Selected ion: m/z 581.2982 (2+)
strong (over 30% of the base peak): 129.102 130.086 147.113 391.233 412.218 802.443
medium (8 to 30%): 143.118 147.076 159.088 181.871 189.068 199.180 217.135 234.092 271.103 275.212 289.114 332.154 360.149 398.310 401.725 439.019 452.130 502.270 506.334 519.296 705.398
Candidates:
- SSNAPSVQPFK (confidence 99%)
Precursor error: -0.6 ppm
Bond coverage: 6 of 10
Stretches of unproven order: S1-N3, S6-V7, P9-F10
Fragment ions:
  802.443 y7
  129.102 y1-H2O
  391.233 y3
  147.113 y1
  412.218 int(PSVQ)
  130.086 y1-NH3
  289.114 b3
  360.149 b4
  271.103 b3-H2O
  705.398 y6
  401.725 y7++
  502.270 y4-NH3
  332.154 a4
  147.076 a2
  519.296 y4

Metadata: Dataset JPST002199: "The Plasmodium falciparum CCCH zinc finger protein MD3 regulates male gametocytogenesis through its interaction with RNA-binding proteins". Experimental condition: organism: Plasmodium falciparum. Proteolytic enzyme: trypsin. The peptide ions were fragmented by HCD.